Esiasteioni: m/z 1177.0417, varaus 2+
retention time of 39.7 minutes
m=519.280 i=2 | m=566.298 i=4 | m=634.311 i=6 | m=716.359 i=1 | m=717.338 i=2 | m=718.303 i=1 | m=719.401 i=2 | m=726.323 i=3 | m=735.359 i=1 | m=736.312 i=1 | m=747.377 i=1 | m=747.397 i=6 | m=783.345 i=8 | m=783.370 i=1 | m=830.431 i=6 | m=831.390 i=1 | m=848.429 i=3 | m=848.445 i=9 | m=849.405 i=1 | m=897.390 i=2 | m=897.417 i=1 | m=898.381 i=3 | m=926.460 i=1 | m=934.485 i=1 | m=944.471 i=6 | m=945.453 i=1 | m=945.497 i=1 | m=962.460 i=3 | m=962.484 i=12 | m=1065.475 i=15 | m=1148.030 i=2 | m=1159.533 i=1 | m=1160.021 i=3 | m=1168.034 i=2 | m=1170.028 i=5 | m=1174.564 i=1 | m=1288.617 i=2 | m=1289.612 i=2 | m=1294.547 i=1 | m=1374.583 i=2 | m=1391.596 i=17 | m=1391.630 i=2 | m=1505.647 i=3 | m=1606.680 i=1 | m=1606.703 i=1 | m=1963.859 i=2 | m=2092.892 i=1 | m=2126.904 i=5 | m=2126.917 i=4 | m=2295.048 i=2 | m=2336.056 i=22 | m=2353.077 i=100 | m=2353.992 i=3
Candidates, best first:
#1 IIYEDLTNPDNPANGC(+57.02)FQSGK (prob. 99%)
Modifications: carbamidomethylation on C16
Share of listed intensity explained: 77%
Backbone bonds with an ion: 14 of 20
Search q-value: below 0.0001
Neutral mass: 2352.069 Da
Order not fixed by the main ion series: P12-A13, F17-K21
Ion assignments: y5 at 566.30, y6 at 726.32, y7 at 783.35, y8 at 897.39, y10 at 1065.48, y12 at 1294.55, y13 at 1391.60, y14 at 1505.65, y15 at 1606.68, y18 at 1963.86, y19 at 2126.90, b4 at 519.28, b5 at 634.31, b6 at 747.40, b7 at 848.45, b8 at 962.48, b10 at 1174.56, b11 at 1288.62, y13-NH3 at 1374.58, b7-H2O at 830.43, b8-H2O at 944.47, b8-NH3 at 945.45, a6 at 719.40, a8 at 934.49, p-H2O++ at 1168.03, p at 2353.08, b11 13C at 1289.61

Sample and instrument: Sample: Chryseobacterium nematophagum. Recorded for this sample: material: culture supernatant (secreted proteins); genotype: wild type; time: overnight culture; extract: TCA precipitation. The protease used was trypsin. Measurements were performed with timsTOF HT as the instrument.